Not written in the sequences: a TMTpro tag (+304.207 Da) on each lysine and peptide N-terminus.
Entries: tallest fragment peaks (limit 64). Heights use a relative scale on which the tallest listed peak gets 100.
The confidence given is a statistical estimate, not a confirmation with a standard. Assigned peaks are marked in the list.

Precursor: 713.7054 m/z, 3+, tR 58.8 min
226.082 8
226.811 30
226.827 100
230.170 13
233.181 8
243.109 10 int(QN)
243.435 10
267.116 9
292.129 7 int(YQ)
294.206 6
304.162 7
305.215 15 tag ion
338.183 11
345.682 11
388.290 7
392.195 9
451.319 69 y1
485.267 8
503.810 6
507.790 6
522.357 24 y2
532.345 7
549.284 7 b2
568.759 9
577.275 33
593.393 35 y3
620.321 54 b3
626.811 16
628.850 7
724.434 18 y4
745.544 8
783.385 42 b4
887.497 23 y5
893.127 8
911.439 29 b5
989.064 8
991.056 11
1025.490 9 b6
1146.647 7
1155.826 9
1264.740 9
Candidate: DEAYQNQVYMAAK - high
Formula: C82[13C]14H149N19[15N]4O29S; Calculated mass: 2138.0963 Da; Matched intensity: 47%; Source protein: Small ribosomal subunit protein uS4B (rpsD2, Q6MIP0); Taxon: Bdellovibrio bacteriovorus; Residues the ladder does not order: D1-E2, Q7-V8

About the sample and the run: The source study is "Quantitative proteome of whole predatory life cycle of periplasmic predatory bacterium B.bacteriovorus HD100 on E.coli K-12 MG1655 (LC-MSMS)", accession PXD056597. The sample comes from Bdellovibrio bacteriovorus HD100. The sample: strain: HD100 and K-12 MG1655; material: cell pellet; genotype: wild type; medium: Ca/HEPES buffer. Protease for the digest: trypsin. MS used: Orbitrap Fusion Lumos.